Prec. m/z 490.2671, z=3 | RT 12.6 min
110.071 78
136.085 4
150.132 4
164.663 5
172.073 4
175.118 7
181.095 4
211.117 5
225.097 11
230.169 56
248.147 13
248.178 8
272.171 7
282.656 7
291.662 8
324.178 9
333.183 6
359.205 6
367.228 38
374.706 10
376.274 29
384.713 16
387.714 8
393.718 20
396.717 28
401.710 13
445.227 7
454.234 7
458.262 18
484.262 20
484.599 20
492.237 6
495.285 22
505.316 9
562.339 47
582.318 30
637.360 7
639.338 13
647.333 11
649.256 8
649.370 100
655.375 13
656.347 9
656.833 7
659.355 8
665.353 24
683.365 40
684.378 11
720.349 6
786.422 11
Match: [TMT6plex]-HQSTHSGEK[TMT6plex], near certain
Modifications: a TMT 6/10/11-plex tag on the N-terminus and a TMT 6/10/11-plex tag on K9; Monoisotopic mass: 1467.7836 Da; Error: -2.8 ppm; Matched intensity: 74%; From protein: Zinc finger protein OZF (Znf146, Q8BQN6); Protein's organism: Mus musculus; Observed mass: 1467.779 Da
Explained peaks:
110.071 78 imm(H)
136.085 4 ?
150.132 4 ?
164.663 5 ?
172.073 4 ?
175.118 7 ?
181.095 4 ?
211.117 5 ?
225.097 11 int HS
230.169 56 whole tag
248.147 13 b2^2
248.178 8 ?
272.171 7 ?
282.656 7 b3-18^2
291.662 8 b3^2
324.178 9 ?
333.183 6 b4-18^2
359.205 6 ?
367.228 38 b1
374.706 10 ?
376.274 29 y1
384.713 16 y5-18^2
387.714 8 ?
393.718 20 y5^2
396.717 28 ?
401.710 13 b5-18^2
445.227 7 b6-18^2
454.234 7 b6^2
458.262 18 ?
484.262 20 precursor-18^3
484.599 20 precursor-18^3 13C
492.237 6 ?
495.285 22 b2
505.316 9 y2
562.339 47 y3
582.318 30 b3
637.360 7 ?
639.338 13 ?
647.333 11 ?
649.256 8 ?
649.370 100 y4
655.375 13 ?
656.347 9 ?
656.833 7 ?
659.355 8 ?
665.353 24 b4-18
683.365 40 b4
684.378 11 ?
720.349 6 ?
786.422 11 y5

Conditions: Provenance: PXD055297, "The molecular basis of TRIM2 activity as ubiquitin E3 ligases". Species listed for the study: Homo sapiens and Mus musculus. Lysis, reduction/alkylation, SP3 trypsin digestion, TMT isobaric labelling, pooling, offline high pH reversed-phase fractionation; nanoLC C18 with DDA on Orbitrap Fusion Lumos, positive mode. The protein sample was treated with trypsin for digestion. Spectra were acquired by HCD fragmentation.